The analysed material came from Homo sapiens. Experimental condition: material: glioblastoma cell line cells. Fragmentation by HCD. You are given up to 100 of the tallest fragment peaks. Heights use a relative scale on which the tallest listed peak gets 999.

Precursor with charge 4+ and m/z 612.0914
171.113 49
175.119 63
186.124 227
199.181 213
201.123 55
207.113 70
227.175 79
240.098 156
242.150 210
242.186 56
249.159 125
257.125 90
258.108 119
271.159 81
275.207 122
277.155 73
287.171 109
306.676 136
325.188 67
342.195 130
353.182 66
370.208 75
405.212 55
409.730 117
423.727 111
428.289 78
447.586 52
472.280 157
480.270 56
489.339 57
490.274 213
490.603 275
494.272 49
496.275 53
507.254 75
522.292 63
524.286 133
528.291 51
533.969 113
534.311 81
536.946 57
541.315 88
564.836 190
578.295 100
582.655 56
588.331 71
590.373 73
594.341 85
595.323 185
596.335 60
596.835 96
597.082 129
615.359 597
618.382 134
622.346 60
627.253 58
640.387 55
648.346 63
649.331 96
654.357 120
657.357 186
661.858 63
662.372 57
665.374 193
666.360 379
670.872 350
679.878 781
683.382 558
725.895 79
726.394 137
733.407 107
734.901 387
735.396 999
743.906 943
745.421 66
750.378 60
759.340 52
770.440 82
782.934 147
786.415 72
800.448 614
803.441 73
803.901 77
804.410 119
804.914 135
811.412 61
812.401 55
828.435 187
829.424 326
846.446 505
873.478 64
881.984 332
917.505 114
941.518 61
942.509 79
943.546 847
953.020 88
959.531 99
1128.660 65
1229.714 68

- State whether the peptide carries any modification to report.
  Yes (carbamylation on K4).

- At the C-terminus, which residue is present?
  Residue: lysine (K).

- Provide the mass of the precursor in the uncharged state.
  Evaluating 4 × (m/z − 1.00728) gives 2444.336 Da.

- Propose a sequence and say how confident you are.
  QQIK(+43.01)AAYLQETGKPLDETLKK
P(correct): 0.85
Also possible: (+43.01)-QQIKAAYLQETGKPLDETLKK, probability 0.15
The site of the modification is ambiguous.

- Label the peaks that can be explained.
  int(GK) 186.124, b2-NH3 240.098, int(QI) 242.150, int(LK) 242.186, int(YL-CO) 249.159, b2 257.125, int(QE) 258.108, b4++ 271.159, y2 275.207, int(YL) 277.155, int(TGK) 287.171, b5++ 306.676, b6++ 342.195, b3-NH3 353.182, b3 370.208, int(YLQ) 405.212, b7++ 423.727, y8++ 472.280, b8++ 480.270, y4 489.339, y13+++ 496.275, b4-NH3 524.286, y14+++ 533.969, y10++ 564.836, b5-H2O 594.341, b5-NH3 595.323, y11++ 615.359, y5 618.382, b6-H2O 665.374, b6-NH3 666.360, y12-H2O++ 670.872, y12++ 679.878, b6 683.382, y6 733.407, y13-H2O++ 734.901, y13-NH3++ 735.396, y13++ 743.906, y14++ 800.448, b7-H2O 828.435, b7-NH3 829.424, b7 846.446, y15++ 881.984, y16++ 917.505, b8-H2O 941.518, b8-NH3 942.509, y8 943.546, y17++ 953.020, b8 959.531, y10 1128.660, y11 1229.714

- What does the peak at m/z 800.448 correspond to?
  The peak at m/z 800.448 belongs to y14++, i.e. the last 14 residues (LQETGKPLDETLKK), charge 2+.

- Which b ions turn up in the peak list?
  b2, b3, b4, b5, b6, b7 and b8.

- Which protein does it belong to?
  Annexin A1 (ANXA1, P04083), residues 78 to 98.

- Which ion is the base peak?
  The peak at m/z 735.396 is assigned to y13-NH3++, which represents the last 13 residues (QETGKPLDETLKK), charge 2+ after loss of ammonia.